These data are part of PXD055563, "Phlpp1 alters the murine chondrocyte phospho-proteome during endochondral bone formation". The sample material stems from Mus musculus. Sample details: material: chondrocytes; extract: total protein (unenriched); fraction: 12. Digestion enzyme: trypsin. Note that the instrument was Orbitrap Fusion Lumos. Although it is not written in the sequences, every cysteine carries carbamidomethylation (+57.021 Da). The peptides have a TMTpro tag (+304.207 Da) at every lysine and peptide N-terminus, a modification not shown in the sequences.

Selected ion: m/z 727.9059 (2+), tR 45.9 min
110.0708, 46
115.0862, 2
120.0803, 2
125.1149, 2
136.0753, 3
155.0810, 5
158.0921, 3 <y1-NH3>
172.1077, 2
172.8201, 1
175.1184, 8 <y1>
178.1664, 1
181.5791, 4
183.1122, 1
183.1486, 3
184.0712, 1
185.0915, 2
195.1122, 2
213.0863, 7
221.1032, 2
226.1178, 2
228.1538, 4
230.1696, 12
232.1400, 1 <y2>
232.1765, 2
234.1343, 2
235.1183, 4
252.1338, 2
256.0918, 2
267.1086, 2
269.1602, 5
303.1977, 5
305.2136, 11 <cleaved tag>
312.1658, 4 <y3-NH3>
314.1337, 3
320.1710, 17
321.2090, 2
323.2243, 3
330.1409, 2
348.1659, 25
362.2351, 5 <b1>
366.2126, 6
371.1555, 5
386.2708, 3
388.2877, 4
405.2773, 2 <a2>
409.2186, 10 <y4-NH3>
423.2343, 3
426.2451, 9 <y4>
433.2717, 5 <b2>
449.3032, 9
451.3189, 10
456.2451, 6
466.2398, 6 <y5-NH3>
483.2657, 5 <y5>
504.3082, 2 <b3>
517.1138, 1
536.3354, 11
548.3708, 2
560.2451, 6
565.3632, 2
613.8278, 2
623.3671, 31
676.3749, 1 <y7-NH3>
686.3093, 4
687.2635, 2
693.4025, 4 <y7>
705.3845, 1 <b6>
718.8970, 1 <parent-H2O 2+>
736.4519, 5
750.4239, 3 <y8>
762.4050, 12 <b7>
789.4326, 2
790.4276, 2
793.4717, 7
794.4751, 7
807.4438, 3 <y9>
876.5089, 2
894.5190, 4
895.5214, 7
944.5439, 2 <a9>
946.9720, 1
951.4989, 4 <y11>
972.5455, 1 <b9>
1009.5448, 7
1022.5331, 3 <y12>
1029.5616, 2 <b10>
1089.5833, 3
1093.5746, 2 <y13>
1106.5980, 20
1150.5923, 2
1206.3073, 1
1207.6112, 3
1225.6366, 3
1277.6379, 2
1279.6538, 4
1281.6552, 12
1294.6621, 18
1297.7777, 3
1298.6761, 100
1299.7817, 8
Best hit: GAAGSGGPIGPPGR (confidence 99%)
Modified residues: only the fixed ones; Calculated mass: 1453.7962 Da; Explained intensity: 18%; Source protein: Collagen alpha-2(XI) chain (Col11a2, Q64739); Position in protein: 1021-1034; Organism: Mus musculus; Neutral mass: 1453.797 Da; Stretches of unproven order: G4-S5, P8-I9